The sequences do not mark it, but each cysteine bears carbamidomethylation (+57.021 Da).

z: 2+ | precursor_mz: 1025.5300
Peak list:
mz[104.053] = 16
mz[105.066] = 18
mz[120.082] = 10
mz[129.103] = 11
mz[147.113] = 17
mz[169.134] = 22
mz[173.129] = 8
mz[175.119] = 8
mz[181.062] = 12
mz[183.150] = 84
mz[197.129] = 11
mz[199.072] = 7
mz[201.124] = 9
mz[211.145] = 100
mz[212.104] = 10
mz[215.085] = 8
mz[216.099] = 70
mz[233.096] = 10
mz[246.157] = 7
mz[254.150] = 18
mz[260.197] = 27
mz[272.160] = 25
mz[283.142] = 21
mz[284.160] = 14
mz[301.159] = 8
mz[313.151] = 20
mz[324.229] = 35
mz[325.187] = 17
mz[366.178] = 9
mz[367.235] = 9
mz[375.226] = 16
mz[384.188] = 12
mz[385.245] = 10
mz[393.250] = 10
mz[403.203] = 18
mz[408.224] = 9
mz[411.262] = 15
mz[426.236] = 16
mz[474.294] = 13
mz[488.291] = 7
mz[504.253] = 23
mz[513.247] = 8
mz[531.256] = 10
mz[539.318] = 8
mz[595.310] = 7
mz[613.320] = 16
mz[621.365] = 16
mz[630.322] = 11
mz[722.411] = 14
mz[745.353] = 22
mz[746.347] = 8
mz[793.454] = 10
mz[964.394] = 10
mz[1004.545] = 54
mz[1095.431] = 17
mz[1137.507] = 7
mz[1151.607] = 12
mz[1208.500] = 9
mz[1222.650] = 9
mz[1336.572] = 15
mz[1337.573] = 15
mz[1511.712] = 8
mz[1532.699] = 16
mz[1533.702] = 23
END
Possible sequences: {"SQPLLSSDAFPNATFVDLK": "99%"}
Modified residues: none
Chemical formula: C93H144N22O30
Calculated monoisotopic mass: 2049.0419 Da
Precursor error: +1.7 ppm
Cleavages seen: 14 of 18
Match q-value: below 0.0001
From protein: Phenylalanine--tRNA ligase alpha subunit (NCU05095, Q1K5N8)
Stretches of unproven order: S1-Q2, S6-D8, P11-N12
Annotated peaks: 216.099 b2 | 1004.545 y9 | 324.229 int. PLL | 260.197 y2 | 283.142 int. PNA | 313.151 b3 | 147.113 y1 | 613.320 int. PLLSSD | 621.365 y5 | 375.226 y3 | 426.236 b4 | 411.262 int. PLLS | 722.411 y6 | 474.294 y4 | 1151.607 y10 | 384.188 int. PNAT | 129.103 y1-H2O | 630.322 int. PNATFV | 120.082 imm. F | 793.454 y7 | 531.256 int. PNATF | 1222.650 y11 | 408.224 b4-H2O | 539.318 b5 | 199.072 b2-NH3

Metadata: Material from Neurospora crassa was analysed. Conditions of this sample: strain: FGSC 2489; genotype: wild type; medium: Vogel's salts, pre-grown on 2% sucrose; treatment: cellobiose; dose: 0.5%; time: 2 minute. Cleavage enzyme: trypsin. Instrument of acquisition: Q Exactive.